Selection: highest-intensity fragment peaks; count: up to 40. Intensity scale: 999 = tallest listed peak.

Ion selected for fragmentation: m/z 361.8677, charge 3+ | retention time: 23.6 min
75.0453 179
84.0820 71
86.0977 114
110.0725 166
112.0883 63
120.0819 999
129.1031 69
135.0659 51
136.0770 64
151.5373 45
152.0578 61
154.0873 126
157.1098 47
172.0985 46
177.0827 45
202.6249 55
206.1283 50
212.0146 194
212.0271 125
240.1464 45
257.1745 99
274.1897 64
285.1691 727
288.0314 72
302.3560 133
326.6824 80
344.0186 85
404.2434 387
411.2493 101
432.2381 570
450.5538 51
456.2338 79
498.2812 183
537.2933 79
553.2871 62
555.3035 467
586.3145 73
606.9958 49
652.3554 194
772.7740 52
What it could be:
1. RQFPGSHRV (0.99)
Modified residues: none
Molecular formula: C47H74N18O12
Monoisotopic mass: 1082.5734 Da
Matched intensity: 69%
Bonds covered: 6 of 8
From protein: ER membrane protein complex subunit 2 (EMC2, Q15006)
Species: Homo sapiens
Precursor neutral mass: 1082.581 Da
Fragment ions:
274.1897,y2
411.2493,y3
206.1283,y3²⁺
498.2812,y4
555.3035,y5
652.3554,y6
326.6824,y6²⁺
285.1691,b2
432.2381,b3
586.3145,b5
537.2933,y5-H2O
257.1745,a2
404.2434,a3
110.0725,imm H
112.0883,imm R-NH3
120.0819,imm F

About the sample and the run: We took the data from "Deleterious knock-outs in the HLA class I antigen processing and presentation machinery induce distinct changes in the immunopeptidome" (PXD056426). This one is from Homo sapiens. The peptides under study were measured in the absence of a protease digestion step. MS2 spectra: HCD, acquired on Q Exactive HF.